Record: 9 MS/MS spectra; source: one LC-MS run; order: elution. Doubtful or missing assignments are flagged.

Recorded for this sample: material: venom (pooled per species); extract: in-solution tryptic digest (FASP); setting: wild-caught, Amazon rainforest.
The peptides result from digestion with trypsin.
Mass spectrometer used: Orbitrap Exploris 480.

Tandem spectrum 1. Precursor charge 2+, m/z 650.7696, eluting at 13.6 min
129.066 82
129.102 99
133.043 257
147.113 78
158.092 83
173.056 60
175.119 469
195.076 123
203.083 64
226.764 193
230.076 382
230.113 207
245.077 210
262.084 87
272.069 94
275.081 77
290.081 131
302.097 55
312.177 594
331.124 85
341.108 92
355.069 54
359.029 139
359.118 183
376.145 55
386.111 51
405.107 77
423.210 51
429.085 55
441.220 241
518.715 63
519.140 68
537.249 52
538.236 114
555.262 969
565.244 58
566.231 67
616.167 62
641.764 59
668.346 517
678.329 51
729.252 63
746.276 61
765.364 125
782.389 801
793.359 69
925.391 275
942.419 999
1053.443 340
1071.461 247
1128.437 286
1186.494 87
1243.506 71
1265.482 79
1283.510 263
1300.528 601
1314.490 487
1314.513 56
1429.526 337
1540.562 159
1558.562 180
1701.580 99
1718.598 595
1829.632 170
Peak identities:
942.419 → y7
555.262 → y4
782.389 → y6
1300.528 → precursor
312.177 → y2
668.346 → y5
175.119 → y1
230.076 → b3
1053.443 → y8-18
925.391 → y7-17
133.043 → immonium C(cam)
1071.461 → y8
441.220 → y3
245.077 → int. DE
359.118 → b4
290.081 → int. EC[Carbamidomethyl]
765.364 → y6-17
538.236 → y4-17
272.069 → int. EC[Carbamidomethyl]-18
341.108 → b4-18
1186.494 → y9
262.084 → int. EC[Carbamidomethyl]-28
331.124 → a4
158.092 → y1-17
275.081 → int. C[Carbamidomethyl]N
405.107 → int. DEC[Carbamidomethyl]
1243.506 → y10
729.252 → b7-17
616.167 → b6-17
746.276 → b7
173.056 → int. GD
641.764 → precursor-18^2
302.097 → int. GDE
537.249 → y4-18
423.210 → y3-18
Interpretation: GGDEC[Carbamidomethyl]NINEHR
Probability correct: 0.99
PTMs: carbamidomethylation on C5 | Backbone bonds with an ion: 10 of 10

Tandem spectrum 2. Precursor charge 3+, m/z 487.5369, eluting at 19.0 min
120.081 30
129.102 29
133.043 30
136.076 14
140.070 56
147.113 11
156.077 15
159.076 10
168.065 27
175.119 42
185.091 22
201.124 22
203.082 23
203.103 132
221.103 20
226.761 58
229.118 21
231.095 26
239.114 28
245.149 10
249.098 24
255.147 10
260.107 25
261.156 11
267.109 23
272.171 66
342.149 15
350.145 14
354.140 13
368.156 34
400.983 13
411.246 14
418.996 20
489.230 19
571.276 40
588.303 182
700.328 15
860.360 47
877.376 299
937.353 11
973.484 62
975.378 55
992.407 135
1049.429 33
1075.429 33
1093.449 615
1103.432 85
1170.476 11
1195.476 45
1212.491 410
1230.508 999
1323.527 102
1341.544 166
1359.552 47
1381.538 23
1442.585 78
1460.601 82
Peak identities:
1230.508 → y9
1093.449 → y8
1212.491 → y9-18
877.376 → y6
588.303 → y4
1341.544 → y10-18
992.407 → y7
203.103 → a2
1460.601 → precursor
272.171 → y2
975.378 → y7-17
1359.552 → y10
175.119 → y1
571.276 → y4-17
368.156 → b3
133.043 → immonium C(cam)
239.114 → int. HT
231.095 → b2
249.098 → int. EH-18
267.109 → int. EH
221.103 → int. HT-18
411.246 → y3-17
350.145 → b3-18
354.140 → int. HTD
255.147 → y2-17
Interpretation: TEHTDC[Carbamidomethyl]EC[Carbamidomethyl]RPR
Probability correct: 0.99
PTMs: carbamidomethylation on C6 and carbamidomethylation on C8 | Backbone bonds with an ion: 8 of 10

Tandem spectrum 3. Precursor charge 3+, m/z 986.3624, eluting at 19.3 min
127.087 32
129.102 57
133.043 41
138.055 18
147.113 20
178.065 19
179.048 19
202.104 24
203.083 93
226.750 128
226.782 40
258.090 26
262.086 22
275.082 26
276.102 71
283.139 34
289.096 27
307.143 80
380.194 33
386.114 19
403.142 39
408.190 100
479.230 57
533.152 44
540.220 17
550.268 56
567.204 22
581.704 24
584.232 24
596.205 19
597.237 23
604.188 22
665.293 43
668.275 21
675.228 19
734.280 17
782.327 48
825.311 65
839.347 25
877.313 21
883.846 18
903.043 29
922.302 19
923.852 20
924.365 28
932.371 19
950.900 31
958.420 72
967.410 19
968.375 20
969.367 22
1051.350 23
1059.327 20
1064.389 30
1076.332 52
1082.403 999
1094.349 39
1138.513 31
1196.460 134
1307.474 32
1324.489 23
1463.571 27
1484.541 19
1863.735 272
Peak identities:
1082.403 → y9
1863.735 → y16
1196.460 → y10
408.190 → y3
307.143 → y2
825.311 → y7
129.102 → y1-18
479.230 → y4
550.268 → y5
1076.332 → b9-18
533.152 → int. PC[Carbamidomethyl]C[Carbamidomethyl]D
665.293 → y6
133.043 → immonium C(cam)
1094.349 → b9
403.142 → int. NC[Carbamidomethyl]Q
283.139 → b2-18
380.194 → int. PPAN
1307.474 → y11-17
1064.389 → y9-18
289.096 → int. C[Carbamidomethyl]Q
275.082 → int. NC[Carbamidomethyl]
258.090 → int. PC[Carbamidomethyl]
584.232 → b5-18
1324.489 → y11
262.086 → int. TC[Carbamidomethyl]
604.188 → int. PC[Carbamidomethyl]C[Carbamidomethyl]DA
877.313 → b7
147.113 → y1
923.852 → y16-17^2
675.228 → int. PC[Carbamidomethyl]C[Carbamidomethyl]DAA
1484.541 → y12
596.205 → b10^2
932.371 → y16^2
883.846 → y15^2
540.220 → int. PPANC[Carbamidomethyl]
Interpretation: [Carbamyl]-EKGEDC[Carbamidomethyl]DC[Carbamidomethyl]GPPANC[Carbamidomethyl]QNPC[Carbamidomethyl]C[Carbamidomethyl]DAATC[Carbamidomethyl]K
Probability correct: 0.80
Next best: EK[Carbamyl]GEDC[Carbamidomethyl]DC[Carbamidomethyl]GPPANC[Carbamidomethyl]QNPC[Carbamidomethyl]C[Carbamidomethyl]DAATC[Carbamidomethyl]K (prob. 0.05)
The peaks do not settle the modification site.

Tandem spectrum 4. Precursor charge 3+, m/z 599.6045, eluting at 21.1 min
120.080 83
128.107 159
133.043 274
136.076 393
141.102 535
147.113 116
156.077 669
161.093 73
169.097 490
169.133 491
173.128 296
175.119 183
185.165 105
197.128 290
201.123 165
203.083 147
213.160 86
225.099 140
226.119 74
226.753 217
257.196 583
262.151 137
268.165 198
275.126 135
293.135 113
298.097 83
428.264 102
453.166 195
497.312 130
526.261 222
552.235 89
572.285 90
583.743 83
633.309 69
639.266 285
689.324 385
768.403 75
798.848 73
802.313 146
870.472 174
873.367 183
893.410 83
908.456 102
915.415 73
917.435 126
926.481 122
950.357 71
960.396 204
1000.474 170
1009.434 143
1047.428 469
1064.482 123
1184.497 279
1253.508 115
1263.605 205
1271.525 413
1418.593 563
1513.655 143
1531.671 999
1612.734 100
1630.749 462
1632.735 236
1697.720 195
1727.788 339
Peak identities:
136.076 → immonium Y
689.324 → y5
173.128 → a2
133.043 → immonium C(cam)
1632.735 → y14-64
526.261 → y4
1263.605 → y10
175.119 → y1
1000.474 → y8-64
201.123 → b2
262.151 → y2
917.435 → y7
1253.508 → b11-17
Interpretation: VTGC[Carbamidomethyl]N[Deamidated]AKM[Oxidation]DIYTYSR picked at isotope +1
Probability correct: 0.85
PTMs: carbamidomethylation on C4, deamidation on N5 and oxidation on M8 | Backbone bonds with an ion: 7 of 14

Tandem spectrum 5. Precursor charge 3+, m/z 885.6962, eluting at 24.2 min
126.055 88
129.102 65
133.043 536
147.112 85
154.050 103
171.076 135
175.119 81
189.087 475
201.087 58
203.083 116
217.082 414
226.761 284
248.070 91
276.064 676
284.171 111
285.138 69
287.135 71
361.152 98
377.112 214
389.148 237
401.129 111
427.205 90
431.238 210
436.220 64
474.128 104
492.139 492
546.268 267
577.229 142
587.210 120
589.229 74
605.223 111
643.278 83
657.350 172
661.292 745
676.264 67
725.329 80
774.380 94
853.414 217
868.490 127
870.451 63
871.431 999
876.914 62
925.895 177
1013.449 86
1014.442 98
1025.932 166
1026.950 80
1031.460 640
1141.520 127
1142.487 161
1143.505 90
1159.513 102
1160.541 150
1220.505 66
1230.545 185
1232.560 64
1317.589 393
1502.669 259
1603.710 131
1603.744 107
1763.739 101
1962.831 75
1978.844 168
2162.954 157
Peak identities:
871.431 → y7
661.292 → y5
276.064 → int. C[Carbamidomethyl]D
1031.460 → y8
133.043 → immonium C(cam)
492.139 → b4
189.087 → a2
217.082 → b2
1317.589 → y11
546.268 → y4
1502.669 → y13
389.148 → int. C[Carbamidomethyl]DI
853.414 → y7-18
377.112 → b3
431.238 → y3
1230.545 → y10
925.895 → y16^2
1025.932 → y18^2
1142.487 → y9-17
577.229 → a5
1603.710 → y14
1141.520 → y9-18
587.210 → b5-18
605.223 → b5
284.171 → y2
474.128 → b4-18
1159.513 → y9
1763.739 → y15
1014.442 → y8-17
774.380 → y6
248.070 → int. SC[Carbamidomethyl]
1013.449 → y8-18
147.112 → y1
643.278 → y5-18
725.329 → int. PLDDFH
287.135 → int. TGQ
676.264 → b6
129.102 → y1-18
436.220 → y7^2
201.087 → int. AE
Interpretation: SEC[Carbamidomethyl]DIAESC[Carbamidomethyl]TGQSAQC[Carbamidomethyl]PLDDFHK
Probability correct: 0.75

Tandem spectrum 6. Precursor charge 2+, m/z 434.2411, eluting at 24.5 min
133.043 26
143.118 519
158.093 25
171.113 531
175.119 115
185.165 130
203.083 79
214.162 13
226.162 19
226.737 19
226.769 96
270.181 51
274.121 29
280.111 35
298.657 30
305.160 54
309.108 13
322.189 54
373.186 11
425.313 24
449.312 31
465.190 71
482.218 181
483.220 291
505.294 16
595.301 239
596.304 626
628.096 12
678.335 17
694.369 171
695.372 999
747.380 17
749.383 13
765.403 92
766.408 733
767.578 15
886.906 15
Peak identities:
695.372 → y5 isotope
766.408 → y6 isotope
596.304 → y4 isotope
171.113 → b2
143.118 → a2
595.301 → y4
482.218 → y3
694.369 → y5
175.119 → y1
765.403 → y6
465.190 → y3-17
305.160 → y2-17
322.189 → y2
270.181 → b3
133.043 → immonium C(cam)
158.093 → y1-17
Interpretation: VAVIC[Carbamidomethyl]FR picked at isotope +3
Probability correct: 0.90
PTMs: carbamidomethylation on C5 | Backbone bonds with an ion: 6 of 6

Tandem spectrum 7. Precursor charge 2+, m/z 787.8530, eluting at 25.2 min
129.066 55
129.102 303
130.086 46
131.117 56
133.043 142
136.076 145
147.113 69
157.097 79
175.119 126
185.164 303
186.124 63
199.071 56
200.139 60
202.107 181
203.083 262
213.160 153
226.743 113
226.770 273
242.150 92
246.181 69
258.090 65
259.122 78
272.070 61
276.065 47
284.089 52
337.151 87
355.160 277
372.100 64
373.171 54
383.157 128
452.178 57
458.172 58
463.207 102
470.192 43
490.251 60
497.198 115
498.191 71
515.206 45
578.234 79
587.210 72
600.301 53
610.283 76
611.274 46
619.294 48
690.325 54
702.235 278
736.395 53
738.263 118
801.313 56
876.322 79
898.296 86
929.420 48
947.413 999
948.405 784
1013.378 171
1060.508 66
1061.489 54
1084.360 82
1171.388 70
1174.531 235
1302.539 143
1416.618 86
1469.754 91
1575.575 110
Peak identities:
947.413 → y8
129.102 → y1-18
702.235 → int. PC[Carbamidomethyl]AEED
1174.531 → y10
133.043 → immonium C(cam)
383.157 → b4-18
497.198 → b5-18
610.283 → b6-18
587.210 → int. PC[Carbamidomethyl]AEE
147.113 → y1
246.181 → y2
1060.508 → y9
490.251 → y4
458.172 → int. PC[Carbamidomethyl]AE
690.325 → y6
284.089 → b3-18
619.294 → y5
130.086 → y1-17
611.274 → b6-17
515.206 → b5
Interpretation: EN[Deamidated]GVNIPC[Carbamidomethyl]AEEDVK
Probability correct: 0.98
PTMs: deamidation on N2 and carbamidomethylation on C8 | Backbone bonds with an ion: 8 of 13

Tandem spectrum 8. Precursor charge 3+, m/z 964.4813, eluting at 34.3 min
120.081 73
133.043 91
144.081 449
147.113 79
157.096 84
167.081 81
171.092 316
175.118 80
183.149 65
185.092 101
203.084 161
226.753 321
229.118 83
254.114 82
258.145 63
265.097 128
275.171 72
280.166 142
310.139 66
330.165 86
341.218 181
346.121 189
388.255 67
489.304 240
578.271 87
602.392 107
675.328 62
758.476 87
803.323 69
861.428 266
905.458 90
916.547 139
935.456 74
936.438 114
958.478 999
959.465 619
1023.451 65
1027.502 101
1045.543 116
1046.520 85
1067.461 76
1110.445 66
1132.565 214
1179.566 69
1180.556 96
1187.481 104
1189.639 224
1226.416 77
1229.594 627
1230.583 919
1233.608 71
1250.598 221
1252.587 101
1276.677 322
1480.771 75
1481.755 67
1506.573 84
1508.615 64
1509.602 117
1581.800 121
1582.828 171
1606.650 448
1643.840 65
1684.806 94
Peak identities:
958.478 → y9
1229.594 → y12
861.428 → y8
1045.543 → y20^2
1027.502 → y10-18
1180.556 → b11
133.043 → immonium C(cam)
578.271 → y5
330.165 → y6-18^2
229.118 → b2
175.118 → y1
1067.461 → b10
1643.840 → b16-18
Interpretation: LDSPVSN[Deamidated]SEHIAPLSLPSSPPSVGSVC[Carbamidomethyl]R picked at isotope +1
Probability correct: 0.70
Next best: LDSPVSNSEHIAPLSLPSSPPSVGSVC[Carbamidomethyl]R picked at isotope +2 (prob. 0.20)
Deamidation and a 13C precursor both add about 1 Da.

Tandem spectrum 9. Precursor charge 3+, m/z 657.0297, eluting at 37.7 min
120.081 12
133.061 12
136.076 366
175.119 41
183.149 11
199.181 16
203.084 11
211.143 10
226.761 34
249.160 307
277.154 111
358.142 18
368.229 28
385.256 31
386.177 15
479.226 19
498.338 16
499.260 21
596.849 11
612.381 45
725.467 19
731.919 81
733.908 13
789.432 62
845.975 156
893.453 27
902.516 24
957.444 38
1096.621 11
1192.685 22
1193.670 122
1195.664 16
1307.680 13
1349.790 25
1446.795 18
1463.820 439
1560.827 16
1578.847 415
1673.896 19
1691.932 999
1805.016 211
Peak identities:
136.076 → immonium Y
249.160 → a2
845.975 → y14^2
277.154 → b2
731.919 → y12^2
789.432 → y13^2
612.381 → y5
175.119 → y1
385.256 → y3
368.229 → y3-17
902.516 → y15^2
1192.685 → y10
499.260 → int. IDNR
725.467 → y6
1560.827 → y13-17
498.338 → y4
386.177 → int. DNR
596.849 → y10^2
Interpretation: YLIDNRPPC[Carbamidomethyl]ILNIPLR picked at isotope +2
Probability correct: 0.90
PTMs: carbamidomethylation on C9 | Backbone bonds with an ion: 10 of 15